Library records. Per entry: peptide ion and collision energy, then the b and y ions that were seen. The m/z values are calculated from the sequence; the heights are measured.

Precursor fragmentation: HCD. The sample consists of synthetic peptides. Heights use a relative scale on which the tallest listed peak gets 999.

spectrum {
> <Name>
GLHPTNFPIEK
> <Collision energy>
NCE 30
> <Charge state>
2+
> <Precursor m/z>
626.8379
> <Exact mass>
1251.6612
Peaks
(147.113;304) (y1)
(171.113;78) (b2)
(276.155;146) (y2)
(308.172;839) (b3)
(384.195;31) (b7(2+))
(432.722;108) (b8(2+))
(473.256;66) (y8(2+))
(486.292;242) (y4)
(541.785;432) (y9(2+))
(620.315;61) (b6)
(633.361;60) (y5)
(747.404;67) (y6)
(767.383;185) (b7)
(945.504;999) (y8)
(977.520;65) (b9)
(1106.563;77) (b10)
}

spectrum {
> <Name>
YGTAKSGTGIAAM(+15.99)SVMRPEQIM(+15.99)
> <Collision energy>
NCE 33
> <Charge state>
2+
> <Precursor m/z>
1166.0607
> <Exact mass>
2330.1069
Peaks
(166.053;216) (y1)
(221.092;400) (b2)
(322.140;999) (b3)
(393.177;580) (b4)
(521.272;481) (b5)
(608.304;832) (b6)
(633.291;283) (y5)
(766.373;481) (b8)
(920.433;358) (y7)
(936.479;410) (b10)
(969.976;297) (y18(2+))
(1007.516;458) (b11)
(1019.501;411) (y8)
(1083.538;547) (b21(2+))
(1106.533;499) (y9)
(1253.569;302) (y10)
(1395.643;413) (y12)
(1810.850;493) (y17)
}

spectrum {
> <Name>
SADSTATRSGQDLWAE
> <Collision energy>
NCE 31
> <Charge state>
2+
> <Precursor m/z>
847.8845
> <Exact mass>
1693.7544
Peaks
(148.060;168) (y1)
(159.076;143) (b2)
(219.098;315) (y2)
(274.103;166) (b3)
(361.135;39) (b4)
(405.177;144) (y3)
(462.183;27) (b5)
(518.261;11) (y4)
(531.744;10) (b11(2+))
(533.220;23) (b6)
(589.258;178) (b12(2+))
(634.268;15) (b7)
(645.800;54) (b13(2+))
(738.839;247) (b14(2+))
(774.358;259) (b15(2+))
(790.369;164) (b8)
(818.368;16) (y7)
(877.401;52) (b9)
(934.422;57) (b10)
(1061.501;61) (y9)
(1062.481;133) (b11)
(1162.549;109) (y10)
(1177.508;999) (b12)
(1233.586;100) (y11)
(1290.592;848) (b13)
(1334.634;44) (y12)
(1421.666;31) (y13)
(1476.671;125) (b14)
(1536.693;21) (y14)
(1547.708;15) (b15)
}

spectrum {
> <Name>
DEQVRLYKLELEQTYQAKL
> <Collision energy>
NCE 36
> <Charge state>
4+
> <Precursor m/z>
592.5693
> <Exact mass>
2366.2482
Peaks
(132.102;969) (y1)
(230.150;85) (y4(2+))
(245.077;671) (b2)
(260.197;999) (y2)
(311.682;200) (y5(2+))
(314.656;75) (b5(2+))
(331.234;746) (y3)
(362.205;40) (y6(2+))
(373.135;338) (b3)
(452.730;43) (b7(2+))
(459.293;679) (y4)
(463.258;116) (b11(3+))
(506.272;71) (b12(3+))
(516.777;41) (b8(2+))
(573.319;251) (b9(2+))
(622.356;784) (y5)
(637.841;439) (b10(2+))
(694.383;339) (b11(2+))
(708.400;132) (y17(3+))
(723.404;586) (y6)
(741.389;244) (b6)
(751.414;97) (y18(3+))
(758.904;333) (b12(2+))
(822.933;221) (b13(2+))
(851.462;191) (y7)
(904.452;600) (b7)
(1032.547;106) (b8)
}

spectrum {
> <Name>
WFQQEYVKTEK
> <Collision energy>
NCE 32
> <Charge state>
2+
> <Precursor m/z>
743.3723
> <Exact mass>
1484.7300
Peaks
(147.113;459) (y1)
(276.155;116) (y2)
(334.155;701) (b2)
(377.203;815) (y3)
(384.219;17) (y6(2+))
(462.214;349) (b3)
(505.298;999) (y4)
(512.769;43) (y8(2+))
(576.798;197) (y9(2+))
(590.272;69) (b4)
(604.366;475) (y5)
(650.333;485) (y10(2+))
(719.315;89) (b5)
(767.430;658) (y6)
(882.378;53) (b6)
(896.472;651) (y7)
(981.446;57) (b7)
(1024.531;761) (y8)
(1109.542;19) (b8)
(1152.589;701) (y9)
(1210.589;47) (b9)
(1299.658;374) (y10)
(1339.632;35) (b10)
}

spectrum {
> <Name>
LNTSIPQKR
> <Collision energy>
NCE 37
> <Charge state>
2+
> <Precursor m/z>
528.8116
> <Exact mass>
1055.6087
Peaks
(175.119;134) (y1)
(228.134;211) (b2)
(264.666;45) (y4(2+))
(303.214;22) (y2)
(321.208;13) (y5(2+))
(329.182;39) (b3)
(364.724;8) (y6(2+))
(415.248;32) (y7(2+))
(416.214;12) (b4)
(431.272;22) (y3)
(441.756;2) (b8(2+))
(472.270;31) (y8(2+))
(528.325;999) (y4)
(641.409;138) (y5)
(728.441;272) (y6)
(829.489;323) (y7)
(943.532;88) (y8)
}

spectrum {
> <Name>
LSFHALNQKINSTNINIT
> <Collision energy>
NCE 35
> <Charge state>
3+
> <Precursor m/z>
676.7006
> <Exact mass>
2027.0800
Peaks
(120.066;448) (y1)
(201.123;347) (b2)
(233.150;368) (y2)
(243.129;112) (b4(2+))
(485.251;569) (b4)
(520.288;124) (b9(2+))
(556.288;999) (b5)
(576.830;131) (b10(2+))
(633.851;353) (b11(2+))
(669.372;530) (b6)
(675.367;96) (y6)
(677.367;636) (b12(2+))
(727.891;84) (b13(2+))
(762.399;154) (y7)
(783.415;412) (b7)
(784.913;608) (b14(2+))
(841.455;135) (b15(2+))
(898.476;99) (b16(2+))
(911.473;678) (b8)
(1039.568;193) (b9)
(1152.652;157) (b10)
(1266.695;95) (b11)
}

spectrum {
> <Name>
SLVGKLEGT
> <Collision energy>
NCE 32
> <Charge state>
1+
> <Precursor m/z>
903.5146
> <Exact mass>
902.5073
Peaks
(201.123;456) (b2)
(300.192;234) (b3)
(357.213;110) (b4)
(419.214;51) (y4)
(485.308;257) (b5)
(547.309;180) (y5)
(598.392;999) (b6)
(604.330;440) (y6)
(703.398;137) (y7)
(727.435;505) (b7)
(784.456;163) (b8)
}

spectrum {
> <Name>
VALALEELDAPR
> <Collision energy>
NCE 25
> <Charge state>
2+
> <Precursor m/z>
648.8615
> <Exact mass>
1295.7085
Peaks
(171.113;373) (b2)
(272.172;263) (y2)
(284.197;556) (b3)
(343.209;273) (y3)
(355.234;486) (b4)
(415.206;11) (y7(2+))
(458.236;272) (y4)
(468.318;178) (b5)
(471.748;87) (y8(2+))
(507.267;28) (y9(2+))
(563.809;285) (y10(2+))
(571.320;253) (y5)
(597.361;96) (b6)
(599.327;39) (y11(2+))
(700.362;478) (y6)
(726.403;94) (b7)
(829.405;999) (y7)
(839.487;48) (b8)
(942.489;847) (y8)
(954.514;57) (b9)
(1013.526;668) (y9)
(1025.551;32) (b10)
(1126.610;216) (y10)
(1197.647;48) (y11)
}

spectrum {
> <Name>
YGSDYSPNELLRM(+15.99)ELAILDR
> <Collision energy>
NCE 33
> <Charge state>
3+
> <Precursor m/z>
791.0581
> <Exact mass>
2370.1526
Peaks
(175.119;359) (y1)
(221.092;586) (b2)
(290.146;19) (y2)
(308.124;173) (b3)
(403.230;47) (y3)
(423.151;301) (b4)
(516.314;28) (y4)
(566.811;50) (y9(2+))
(586.214;45) (b5)
(587.351;84) (y5)
(623.353;77) (y10(2+))
(673.246;29) (b6)
(679.895;86) (y11(2+))
(700.435;67) (y6)
(744.416;41) (y12(2+))
(801.438;44) (y13(2+))
(829.478;24) (y7)
(849.964;999) (y14(2+))
(893.480;755) (y15(2+))
(975.012;377) (y16(2+))
(976.513;66) (y8)
(1032.525;196) (y17(2+))
(1076.041;223) (y18(2+))
(1104.552;313) (y19(2+))
}

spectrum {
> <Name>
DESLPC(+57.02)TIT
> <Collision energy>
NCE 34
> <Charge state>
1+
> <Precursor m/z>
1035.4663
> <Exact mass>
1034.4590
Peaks
(120.066;5) (y1)
(233.150;38) (y2)
(245.077;426) (b2)
(332.109;516) (b3)
(334.197;29) (y3)
(445.193;70) (b4)
(494.228;125) (y4)
(542.246;15) (b5)
(591.281;999) (y5)
(702.276;7) (b6)
(704.365;29) (y6)
(803.324;33) (b7)
(916.408;7) (b8)
}

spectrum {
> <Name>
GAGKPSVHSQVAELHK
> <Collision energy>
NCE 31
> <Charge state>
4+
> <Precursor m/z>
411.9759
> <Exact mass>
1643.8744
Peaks
(129.066;232) (b2)
(142.589;29) (y2(2+))
(147.113;129) (y1)
(199.132;102) (y3(2+))
(263.653;13) (y4(2+))
(284.172;595) (y2)
(299.171;57) (y5(2+))
(314.182;50) (b4)
(317.167;12) (b10(3+))
(350.189;26) (y9(3+))
(367.701;259) (b8(2+))
(383.212;22) (y10(3+))
(397.256;306) (y3)
(411.217;401) (b9(2+))
(412.223;67) (y11(3+))
(444.574;112) (y12(3+))
(456.251;14) (y8(2+))
(475.246;999) (b10(2+))
(487.272;31) (y13(3+))
(498.267;55) (b6)
(506.279;38) (y14(3+))
(524.780;471) (y9(2+))
(526.298;571) (y4)
(529.958;15) (y15(3+))
(560.299;67) (b12(2+))
(574.315;37) (y10(2+))
(597.336;824) (y5)
(617.831;82) (y11(2+))
(624.820;46) (b13(2+))
(666.357;452) (y12(2+))
(696.404;130) (y6)
(734.394;84) (b8)
(821.426;88) (b9)
(824.462;37) (y7)
(911.495;135) (y8)
(949.485;9) (b10)
(1048.553;125) (y9)
}

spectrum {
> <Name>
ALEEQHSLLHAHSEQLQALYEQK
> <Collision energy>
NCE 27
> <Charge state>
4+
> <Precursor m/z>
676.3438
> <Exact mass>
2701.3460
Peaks
(147.113;58) (y1)
(185.128;336) (b2)
(275.171;174) (y2)
(284.142;33) (y4(2+))
(314.171;43) (b3)
(340.684;98) (y5(2+))
(376.203;43) (y6(2+))
(398.185;6) (b7(2+))
(404.214;143) (y3)
(440.232;66) (y7(2+))
(443.214;21) (b4)
(454.727;9) (b8(2+))
(496.774;41) (y8(2+))
(511.269;5) (b9(2+))
(528.258;63) (b14(3+))
(560.803;14) (y9(2+))
(561.281;11) (y14(3+))
(567.277;696) (y4)
(570.945;794) (b15(3+))
(571.272;729) (b5)
(579.799;18) (b10(2+))
(608.639;232) (b16(3+))
(615.317;51) (b11(2+))
(651.326;452) (b17(3+))
(665.681;6) (y17(3+))
(675.005;213) (b18(3+))
(680.361;515) (y5)
(683.847;84) (b12(2+))
(708.331;42) (b6)
(711.368;23) (y18(3+))
(712.699;12) (b19(3+))
(727.363;35) (b13(2+))
(737.370;20) (y12(2+))
(751.398;985) (y6)
(754.054;8) (y19(3+))
(772.889;20) (y13(2+))
(791.884;272) (b14(2+))
(795.363;16) (b7)
(797.068;53) (y20(3+))
(840.082;350) (y21(3+))
(841.418;43) (y14(2+))
(855.913;999) (b15(2+))
(877.777;35) (y22(3+))
(879.457;311) (y7)
(897.960;10) (y15(2+))
(908.447;33) (b8)
(912.455;492) (b16(2+))
(954.502;10) (y16(2+))
(976.485;151) (b17(2+))
(992.541;57) (y8)
(998.018;22) (y17(2+))
(1012.003;164) (b18(2+))
(1021.531;28) (b9)
(1066.548;11) (y18(2+))
(1068.545;35) (b19(2+))
(1120.600;12) (y9)
(1158.590;15) (b10)
(1229.627;17) (b11)
(1249.642;5) (y10)
(1336.674;8) (y11)
}